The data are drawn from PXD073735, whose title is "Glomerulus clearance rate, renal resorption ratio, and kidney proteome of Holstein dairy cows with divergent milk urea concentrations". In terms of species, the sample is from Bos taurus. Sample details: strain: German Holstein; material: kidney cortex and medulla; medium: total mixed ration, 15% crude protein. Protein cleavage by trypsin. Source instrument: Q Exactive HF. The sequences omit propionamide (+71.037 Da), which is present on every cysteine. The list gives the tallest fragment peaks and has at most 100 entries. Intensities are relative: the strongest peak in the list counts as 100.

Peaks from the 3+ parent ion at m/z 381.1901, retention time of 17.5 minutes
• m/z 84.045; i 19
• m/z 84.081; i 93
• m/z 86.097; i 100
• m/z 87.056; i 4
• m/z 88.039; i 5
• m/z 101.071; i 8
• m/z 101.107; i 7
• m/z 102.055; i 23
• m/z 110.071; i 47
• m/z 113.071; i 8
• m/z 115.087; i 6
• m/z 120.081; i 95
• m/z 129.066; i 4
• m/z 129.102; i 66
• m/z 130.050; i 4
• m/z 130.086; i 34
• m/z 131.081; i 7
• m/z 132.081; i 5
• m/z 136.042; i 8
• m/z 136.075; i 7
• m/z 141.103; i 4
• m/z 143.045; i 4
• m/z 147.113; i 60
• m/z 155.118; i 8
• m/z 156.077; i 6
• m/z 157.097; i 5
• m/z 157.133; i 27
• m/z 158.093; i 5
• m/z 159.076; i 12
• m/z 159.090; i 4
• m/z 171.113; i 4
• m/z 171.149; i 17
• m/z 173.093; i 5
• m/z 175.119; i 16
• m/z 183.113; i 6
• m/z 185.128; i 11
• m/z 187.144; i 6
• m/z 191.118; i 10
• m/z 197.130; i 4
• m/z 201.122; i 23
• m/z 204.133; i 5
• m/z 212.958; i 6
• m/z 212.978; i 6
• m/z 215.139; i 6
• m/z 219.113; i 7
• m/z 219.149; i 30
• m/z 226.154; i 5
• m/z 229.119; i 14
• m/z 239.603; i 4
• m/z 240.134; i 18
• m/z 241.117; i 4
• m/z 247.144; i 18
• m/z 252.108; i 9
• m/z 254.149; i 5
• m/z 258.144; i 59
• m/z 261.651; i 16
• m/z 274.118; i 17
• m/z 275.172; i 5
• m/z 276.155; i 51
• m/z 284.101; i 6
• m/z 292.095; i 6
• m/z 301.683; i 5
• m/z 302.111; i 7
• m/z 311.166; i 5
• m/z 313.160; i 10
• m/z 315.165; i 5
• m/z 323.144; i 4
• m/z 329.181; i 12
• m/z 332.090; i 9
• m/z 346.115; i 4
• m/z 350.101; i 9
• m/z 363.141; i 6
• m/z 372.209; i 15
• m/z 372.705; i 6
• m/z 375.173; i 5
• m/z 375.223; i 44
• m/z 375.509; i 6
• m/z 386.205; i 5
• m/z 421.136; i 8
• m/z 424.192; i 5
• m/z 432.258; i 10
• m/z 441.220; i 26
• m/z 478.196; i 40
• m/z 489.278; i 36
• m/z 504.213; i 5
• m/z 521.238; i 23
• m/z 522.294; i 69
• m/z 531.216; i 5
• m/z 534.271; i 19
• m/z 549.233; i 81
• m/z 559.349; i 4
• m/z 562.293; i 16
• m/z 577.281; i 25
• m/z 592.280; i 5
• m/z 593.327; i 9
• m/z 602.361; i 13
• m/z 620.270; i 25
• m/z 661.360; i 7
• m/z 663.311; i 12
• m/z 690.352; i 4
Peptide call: KEGM(diox)AAFVEK 90%
Modifications: dioxidation on M4
Molecular formula: C49H80N12O17S
Bonds covered: 8 of 9
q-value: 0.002
Protein match: Enoyl-CoA hydratase, mitochondrial (ECHS1, Q58DM8)
Measured neutral mass: 1140.548 Da
Order not shown by the fragments: K1-E2
Ions assigned:
- imm(F), 120.08
- imm(K-NH3), 84.08
- b5, 549.23
- y4, 522.29
- y1-H2O, 129.10
- y1, 147.11
- b2, 258.14
- y2, 276.16
- y3, 375.22
- b4, 478.20
- y1-NH3, 130.09
- b6, 620.27
- a5, 521.24
- imm(E), 102.06
- imm(E-H2O), 84.05
- b2-H2O, 240.13
- y4++, 261.65
- int EGM(diox), 350.10
- y5, 593.33
- int EGM(diox)-H2O, 332.09
- int EGM(diox)A, 421.14
- a1, 101.11
- int GM(diox)A, 292.10
- b3, 315.17
- b4++, 239.60
- b2-NH3, 241.12